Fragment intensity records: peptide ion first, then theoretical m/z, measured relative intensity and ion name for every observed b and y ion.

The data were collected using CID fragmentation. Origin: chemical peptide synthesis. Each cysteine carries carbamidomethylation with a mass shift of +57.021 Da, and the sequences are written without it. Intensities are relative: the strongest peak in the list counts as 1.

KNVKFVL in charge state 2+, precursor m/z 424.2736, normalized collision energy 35
mz:132.102 | height:0.110 | ion:y1; mz:231.170 | height:0.140 | ion:y2; mz:243.145 | height:0.030 | ion:b2; mz:309.192 | height:0.030 | ion:b5 2+; mz:342.214 | height:0.260 | ion:b3
mz:358.726 | height:1.000 | ion:b6 2+; mz:360.226 | height:0.030 | ion:y6 2+; mz:378.239 | height:0.050 | ion:y3; mz:470.309 | height:0.260 | ion:b4; mz:506.334 | height:0.170 | ion:y4
mz:605.402 | height:0.230 | ion:y5; mz:617.377 | height:0.180 | ion:b5; mz:716.445 | height:0.340 | ion:b6; mz:719.445 | height:0.910 | ion:y6

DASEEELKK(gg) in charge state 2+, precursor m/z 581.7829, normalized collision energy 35
mz:187.071 | height:0.050 | ion:b2; mz:261.156 | height:0.170 | ion:y1; mz:274.103 | height:0.030 | ion:b3; mz:316.192 | height:0.010 | ion:y4 2+; mz:380.714 | height:0.010 | ion:y5 2+
mz:389.251 | height:0.160 | ion:y2; mz:403.146 | height:0.040 | ion:b4; mz:445.235 | height:0.010 | ion:y6 2+; mz:451.709 | height:0.060 | ion:b8 2+; mz:488.751 | height:1.000 | ion:y7 2+
mz:502.335 | height:0.180 | ion:y3; mz:524.269 | height:0.600 | ion:y8 2+; mz:532.189 | height:0.060 | ion:b5; mz:631.377 | height:0.130 | ion:y4; mz:661.231 | height:0.240 | ion:b6
mz:760.420 | height:0.200 | ion:y5; mz:774.315 | height:0.090 | ion:b7; mz:889.463 | height:0.060 | ion:y6; mz:902.410 | height:0.060 | ion:b8; mz:976.495 | height:0.090 | ion:y7

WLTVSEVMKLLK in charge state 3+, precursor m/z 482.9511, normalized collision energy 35
mz:300.171 | height:0.100 | ion:b2; mz:366.246 | height:0.040 | ion:y6 2+; mz:373.281 | height:0.010 | ion:y3; mz:401.218 | height:0.010 | ion:b3; mz:430.767 | height:0.010 | ion:y7 2+
mz:474.283 | height:0.060 | ion:y8 2+; mz:501.376 | height:0.010 | ion:y4; mz:523.818 | height:0.070 | ion:y9 2+; mz:574.341 | height:1.000 | ion:y10 2+; mz:630.883 | height:0.140 | ion:y11 2+
mz:632.416 | height:0.030 | ion:y5; mz:650.870 | height:0.010 | ion:b11 2+; mz:947.559 | height:0.010 | ion:y8

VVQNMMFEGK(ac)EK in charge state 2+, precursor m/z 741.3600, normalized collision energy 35
mz:276.155 | height:0.040 | ion:y2; mz:327.203 | height:0.100 | ion:b3; mz:441.246 | height:0.070 | ion:b4; mz:446.261 | height:0.110 | ion:y3; mz:503.282 | height:0.550 | ion:y4
mz:572.286 | height:0.350 | ion:b5; mz:578.262 | height:0.010 | ion:y9 2+; mz:632.325 | height:0.370 | ion:y5; mz:642.292 | height:0.800 | ion:y10 2+; mz:668.307 | height:0.020 | ion:b11 2+
mz:691.826 | height:0.120 | ion:y11 2+; mz:703.327 | height:0.230 | ion:b6; mz:779.393 | height:0.680 | ion:y6; mz:850.395 | height:0.120 | ion:b7; mz:910.434 | height:1.000 | ion:y7
mz:979.438 | height:0.230 | ion:b8; mz:1036.459 | height:0.080 | ion:b9; mz:1041.474 | height:0.240 | ion:y8; mz:1155.517 | height:0.440 | ion:y9; mz:1206.565 | height:0.110 | ion:b10
mz:1283.576 | height:0.150 | ion:y10; mz:1335.607 | height:0.130 | ion:b11

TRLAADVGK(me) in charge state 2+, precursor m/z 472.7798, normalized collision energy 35
mz:161.128 | height:0.050 | ion:y1; mz:218.150 | height:0.050 | ion:y2; mz:258.156 | height:0.020 | ion:b2; mz:317.218 | height:0.940 | ion:y3; mz:574.320 | height:0.020 | ion:y6
mz:628.341 | height:1.000 | ion:b6; mz:687.404 | height:0.060 | ion:y7; mz:727.410 | height:0.020 | ion:b7; mz:784.431 | height:0.040 | ion:b8

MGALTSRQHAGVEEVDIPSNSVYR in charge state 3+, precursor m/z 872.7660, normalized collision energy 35
mz:338.182 | height:0.010 | ion:y2; mz:491.748 | height:0.040 | ion:b9 2+; mz:524.283 | height:0.010 | ion:y4; mz:525.764 | height:0.030 | ion:y9 2+; mz:527.267 | height:0.070 | ion:b10 2+
mz:555.777 | height:0.060 | ion:b11 2+; mz:575.299 | height:0.010 | ion:y10 2+; mz:605.311 | height:0.140 | ion:b12 2+; mz:638.326 | height:0.030 | ion:y5; mz:669.833 | height:0.160 | ion:b13 2+
mz:704.341 | height:0.050 | ion:y12 2+; mz:717.371 | height:0.030 | ion:b7; mz:725.358 | height:0.080 | ion:y6; mz:734.354 | height:0.340 | ion:b14 2+; mz:753.875 | height:0.030 | ion:y13 2+
mz:782.386 | height:0.040 | ion:y14 2+; mz:783.888 | height:0.410 | ion:b15 2+; mz:817.905 | height:0.050 | ion:y15 2+; mz:822.410 | height:0.660 | ion:y7; mz:841.402 | height:1.000 | ion:b16 2+
mz:845.430 | height:0.220 | ion:b8; mz:897.944 | height:0.470 | ion:b17 2+; mz:935.495 | height:0.170 | ion:y8; mz:946.470 | height:0.040 | ion:b18 2+; mz:950.463 | height:0.020 | ion:y17 2+
mz:982.489 | height:0.090 | ion:b9; mz:989.986 | height:0.020 | ion:b19 2+; mz:1028.514 | height:0.030 | ion:y18 2+; mz:1047.008 | height:0.020 | ion:b20 2+; mz:1050.521 | height:0.250 | ion:y9
mz:1053.526 | height:0.070 | ion:b10; mz:1072.030 | height:0.050 | ion:y19 2+; mz:1110.547 | height:0.030 | ion:b11; mz:1122.554 | height:0.080 | ion:y20 2+; mz:1140.058 | height:0.040 | ion:b22 2+
mz:1149.590 | height:0.090 | ion:y10; mz:1179.096 | height:0.020 | ion:y21 2+; mz:1209.616 | height:0.020 | ion:b12; mz:1214.614 | height:0.020 | ion:y22 2+; mz:1221.589 | height:0.050 | ion:b23 2+
mz:1278.632 | height:0.040 | ion:y11; mz:1338.658 | height:0.020 | ion:b13; mz:1407.675 | height:0.040 | ion:y12; mz:1563.765 | height:0.030 | ion:y14

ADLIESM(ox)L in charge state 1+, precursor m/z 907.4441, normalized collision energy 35
mz:279.137 | height:0.040 | ion:y2; mz:300.155 | height:0.040 | ion:b3; mz:366.169 | height:0.220 | ion:y3; mz:413.239 | height:0.120 | ion:b4; mz:495.212 | height:0.250 | ion:y4
mz:542.282 | height:0.260 | ion:b5; mz:608.296 | height:0.210 | ion:y5; mz:629.314 | height:0.410 | ion:b6; mz:721.380 | height:0.130 | ion:y6; mz:776.349 | height:1.000 | ion:b7

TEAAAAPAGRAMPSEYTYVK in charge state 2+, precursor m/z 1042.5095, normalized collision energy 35
mz:302.135 | height:0.020 | ion:b3; mz:373.172 | height:0.030 | ion:b4; mz:409.245 | height:0.090 | ion:y3; mz:444.209 | height:0.040 | ion:b5; mz:510.292 | height:0.110 | ion:y4
mz:515.246 | height:0.060 | ion:b6; mz:594.784 | height:0.020 | ion:y10 2+; mz:598.298 | height:0.010 | ion:b13 2+; mz:612.299 | height:0.010 | ion:b7; mz:672.834 | height:0.020 | ion:y11 2+
mz:673.356 | height:0.210 | ion:y5; mz:683.336 | height:0.010 | ion:b8; mz:701.345 | height:0.020 | ion:y12 2+; mz:706.335 | height:0.040 | ion:b15 2+; mz:736.864 | height:0.010 | ion:y13 2+
mz:785.390 | height:0.320 | ion:y14 2+; mz:787.867 | height:0.010 | ion:b16 2+; mz:802.398 | height:0.050 | ion:y6; mz:820.909 | height:0.130 | ion:y15 2+; mz:838.391 | height:0.080 | ion:b17 2+
mz:856.427 | height:0.110 | ion:y16 2+; mz:889.430 | height:0.050 | ion:y7; mz:891.946 | height:0.090 | ion:y17 2+; mz:896.458 | height:0.130 | ion:b10; mz:919.923 | height:0.080 | ion:b18 2+
mz:927.464 | height:0.760 | ion:y18 2+; mz:967.496 | height:0.110 | ion:b11; mz:969.457 | height:0.110 | ion:b19 2+; mz:986.483 | height:0.490 | ion:y8; mz:991.986 | height:0.020 | ion:y19 2+
mz:1098.536 | height:1.000 | ion:b12; mz:1117.523 | height:0.100 | ion:y9; mz:1188.561 | height:0.090 | ion:y10; mz:1195.589 | height:0.040 | ion:b13; mz:1282.621 | height:0.060 | ion:b14
mz:1344.662 | height:0.040 | ion:y11; mz:1401.683 | height:0.070 | ion:y12; mz:1411.663 | height:0.390 | ion:b15; mz:1472.720 | height:0.030 | ion:y13; mz:1569.773 | height:0.630 | ion:y14
mz:1574.727 | height:0.210 | ion:b16; mz:1640.810 | height:0.120 | ion:y15; mz:1675.774 | height:0.170 | ion:b17; mz:1711.847 | height:0.060 | ion:y16; mz:1782.884 | height:0.020 | ion:y17
mz:1838.838 | height:0.210 | ion:b18; mz:1937.906 | height:0.110 | ion:b19

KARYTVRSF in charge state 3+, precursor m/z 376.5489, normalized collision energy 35
mz:356.240 | height:0.059 | ion:b3; mz:409.219 | height:0.029 | ion:y3; mz:464.754 | height:0.059 | ion:y7 2+; mz:481.780 | height:0.059 | ion:b8 2+; mz:500.272 | height:1.000 | ion:y8 2+
mz:508.288 | height:0.029 | ion:y4

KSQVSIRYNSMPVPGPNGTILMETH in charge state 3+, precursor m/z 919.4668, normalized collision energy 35
mz:386.167 | height:0.020 | ion:y3; mz:422.715 | height:0.010 | ion:y7 2+; mz:481.775 | height:0.010 | ion:b8 2+; mz:517.208 | height:0.050 | ion:y4; mz:530.293 | height:0.020 | ion:b5
mz:538.796 | height:0.010 | ion:b9 2+; mz:556.774 | height:0.080 | ion:y10 2+; mz:582.312 | height:0.030 | ion:b10 2+; mz:585.285 | height:0.090 | ion:y11 2+; mz:630.292 | height:0.090 | ion:y5
mz:633.811 | height:0.840 | ion:y12 2+; mz:643.377 | height:0.020 | ion:b6; mz:647.832 | height:0.150 | ion:b11 2+; mz:683.345 | height:0.030 | ion:y13 2+; mz:696.359 | height:0.120 | ion:b12 2+
mz:731.872 | height:0.190 | ion:y14 2+; mz:743.376 | height:0.060 | ion:y6; mz:745.893 | height:1.000 | ion:b13 2+; mz:794.419 | height:0.090 | ion:b14 2+; mz:797.392 | height:0.040 | ion:y15 2+
mz:799.478 | height:0.030 | ion:b7; mz:822.930 | height:0.080 | ion:b15 2+; mz:840.908 | height:0.050 | ion:y16 2+; mz:844.423 | height:0.060 | ion:y7; mz:871.456 | height:0.070 | ion:b16 2+
mz:897.929 | height:0.140 | ion:y17 2+; mz:901.445 | height:0.320 | ion:y8; mz:956.989 | height:0.020 | ion:b18 2+; mz:962.542 | height:0.020 | ion:b8; mz:1007.512 | height:0.040 | ion:b19 2+
mz:1015.488 | height:0.020 | ion:y9; mz:1057.511 | height:0.040 | ion:y19 2+; mz:1064.054 | height:0.030 | ion:b20 2+; mz:1076.585 | height:0.030 | ion:b9; mz:1112.541 | height:0.110 | ion:y10
mz:1114.054 | height:0.060 | ion:y20 2+; mz:1120.596 | height:0.080 | ion:b21 2+; mz:1157.570 | height:0.050 | ion:y21 2+; mz:1163.617 | height:0.030 | ion:b10; mz:1169.562 | height:0.130 | ion:y11
mz:1186.117 | height:0.030 | ion:b22 2+; mz:1207.104 | height:0.030 | ion:y22 2+; mz:1250.638 | height:0.210 | ion:b23 2+; mz:1266.615 | height:0.860 | ion:y12; mz:1271.133 | height:0.050 | ion:y23 2+
mz:1294.657 | height:0.210 | ion:b11; mz:1301.162 | height:0.310 | ion:b24 2+; mz:1314.649 | height:0.190 | ion:y24 2+; mz:1365.683 | height:0.020 | ion:y13; mz:1462.736 | height:0.130 | ion:y14
mz:1490.778 | height:0.390 | ion:b13

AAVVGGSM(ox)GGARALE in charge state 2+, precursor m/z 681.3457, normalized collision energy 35
mz:242.150 | height:0.070 | ion:b3; mz:261.145 | height:0.040 | ion:y2; mz:332.182 | height:0.030 | ion:y3; mz:341.218 | height:0.070 | ion:b4; mz:398.240 | height:0.030 | ion:b5
mz:455.261 | height:0.020 | ion:b6; mz:488.283 | height:0.120 | ion:y4; mz:511.240 | height:0.020 | ion:y11 2+; mz:515.759 | height:0.310 | ion:b12 2+; mz:542.293 | height:0.040 | ion:b7
mz:551.277 | height:1.000 | ion:b13 2+; mz:559.320 | height:0.040 | ion:y5; mz:560.774 | height:0.290 | ion:y12 2+; mz:607.819 | height:0.950 | ion:b14 2+; mz:610.309 | height:0.170 | ion:y13 2+
mz:616.341 | height:0.040 | ion:y6; mz:645.827 | height:0.010 | ion:y14 2+; mz:673.363 | height:0.050 | ion:y7; mz:746.350 | height:0.010 | ion:b9; mz:803.372 | height:0.020 | ion:b10
mz:820.398 | height:0.050 | ion:y8; mz:874.409 | height:0.110 | ion:b11; mz:907.430 | height:0.060 | ion:y9; mz:964.452 | height:0.150 | ion:y10; mz:1021.473 | height:0.480 | ion:y11
mz:1030.510 | height:0.150 | ion:b12; mz:1101.547 | height:0.170 | ion:b13; mz:1120.542 | height:0.080 | ion:y12; mz:1214.631 | height:0.020 | ion:b14

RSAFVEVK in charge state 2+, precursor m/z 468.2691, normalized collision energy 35
mz:147.113 | height:0.110 | ion:y1; mz:246.181 | height:0.300 | ion:y2; mz:315.178 | height:0.010 | ion:b3; mz:345.682 | height:0.020 | ion:b6 2+; mz:346.703 | height:0.010 | ion:y6 2+
mz:375.224 | height:0.040 | ion:y3; mz:395.216 | height:0.010 | ion:b7 2+; mz:462.246 | height:0.070 | ion:b4; mz:561.314 | height:0.150 | ion:b5; mz:690.357 | height:1.000 | ion:b6
mz:692.398 | height:0.030 | ion:y6; mz:779.430 | height:0.020 | ion:y7; mz:789.425 | height:0.470 | ion:b7

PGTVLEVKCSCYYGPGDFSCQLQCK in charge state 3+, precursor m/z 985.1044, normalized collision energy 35
mz:307.143 | height:0.070 | ion:y2; mz:355.198 | height:0.060 | ion:b4; mz:418.691 | height:0.060 | ion:y6 2+; mz:435.202 | height:0.100 | ion:y3; mz:468.282 | height:0.110 | ion:b5
mz:535.742 | height:0.020 | ion:y8 2+; mz:536.279 | height:0.020 | ion:b10 2+; mz:548.286 | height:0.120 | ion:y4; mz:593.255 | height:0.010 | ion:y9 2+; mz:597.324 | height:0.150 | ion:b6
mz:616.294 | height:0.020 | ion:b11 2+; mz:621.766 | height:0.010 | ion:y10 2+; mz:670.292 | height:0.670 | ion:y11 2+; mz:676.345 | height:0.110 | ion:y5; mz:696.393 | height:0.330 | ion:b7
mz:697.826 | height:0.220 | ion:b12 2+; mz:698.803 | height:1.000 | ion:y12 2+; mz:779.357 | height:0.050 | ion:b13 2+; mz:780.334 | height:0.380 | ion:y13 2+; mz:807.868 | height:0.040 | ion:b14 2+
mz:824.488 | height:0.100 | ion:b8; mz:836.375 | height:0.170 | ion:y6; mz:856.395 | height:0.050 | ion:b15 2+; mz:861.866 | height:0.380 | ion:y14 2+; mz:884.905 | height:0.040 | ion:b16 2+
mz:923.407 | height:0.390 | ion:y7; mz:941.881 | height:0.100 | ion:y15 2+; mz:942.419 | height:0.550 | ion:b17 2+; mz:1015.953 | height:0.040 | ion:b18 2+; mz:1059.469 | height:0.050 | ion:b19 2+
mz:1065.413 | height:0.020 | ion:y17 2+; mz:1070.476 | height:0.340 | ion:y8; mz:1071.550 | height:0.330 | ion:b10; mz:1129.460 | height:0.260 | ion:y18 2+; mz:1139.484 | height:0.070 | ion:b20 2+
mz:1178.995 | height:0.270 | ion:y19 2+; mz:1185.503 | height:0.130 | ion:y9; mz:1203.514 | height:0.150 | ion:b21 2+; mz:1231.581 | height:0.060 | ion:b11; mz:1242.524 | height:0.110 | ion:y10
mz:1243.516 | height:0.370 | ion:y20 2+; mz:1260.056 | height:0.050 | ion:b22 2+; mz:1300.058 | height:0.310 | ion:y21 2+; mz:1324.085 | height:0.120 | ion:b23 2+; mz:1339.577 | height:0.370 | ion:y11
mz:1349.592 | height:0.030 | ion:y22 2+; mz:1394.644 | height:0.140 | ion:b12; mz:1396.598 | height:0.530 | ion:y12; mz:1404.100 | height:0.070 | ion:b24 2+; mz:1428.627 | height:0.020 | ion:y24 2+
mz:1557.708 | height:0.260 | ion:b13; mz:1559.662 | height:0.240 | ion:y13; mz:1614.729 | height:0.170 | ion:b14; mz:1722.725 | height:0.020 | ion:y14